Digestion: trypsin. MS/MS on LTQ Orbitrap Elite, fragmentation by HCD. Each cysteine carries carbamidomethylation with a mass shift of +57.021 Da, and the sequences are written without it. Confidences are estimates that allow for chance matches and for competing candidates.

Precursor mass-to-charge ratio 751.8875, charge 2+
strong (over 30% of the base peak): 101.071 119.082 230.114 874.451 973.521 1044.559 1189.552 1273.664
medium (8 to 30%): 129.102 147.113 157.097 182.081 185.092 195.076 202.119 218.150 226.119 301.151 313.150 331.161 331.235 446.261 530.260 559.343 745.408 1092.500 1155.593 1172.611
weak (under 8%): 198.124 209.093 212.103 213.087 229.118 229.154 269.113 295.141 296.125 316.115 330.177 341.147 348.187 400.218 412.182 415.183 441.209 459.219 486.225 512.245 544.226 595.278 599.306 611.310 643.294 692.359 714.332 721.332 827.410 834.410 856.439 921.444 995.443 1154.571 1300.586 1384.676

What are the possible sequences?
1) TQTQAVEGEIDLAK: 0.99

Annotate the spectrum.
mz,ion
101.07,Imm-Q
129.10,y1-H2O
147.11,y1
202.12,a2
212.10,b2-H2O
213.09,b2-NH3
218.15,y2
229.12,internal VE
230.11,b2
301.15,internal TQA
313.15,b3-H2O
316.12,internal EGE
331.16,b3
331.24,y3
400.22,internal TQAV
415.18,internal VEGE
441.21,b4-H2O
446.26,y4
459.22,b4
512.25,b5-H2O
530.26,b5
559.34,y5
611.31,b6-H2O
692.36,y13-H2O(2+)
745.41,y7
856.44,y8-H2O
874.45,y8
973.52,y9
1044.56,y10
1155.59,y11-NH3
1172.61,y11
1273.66,y12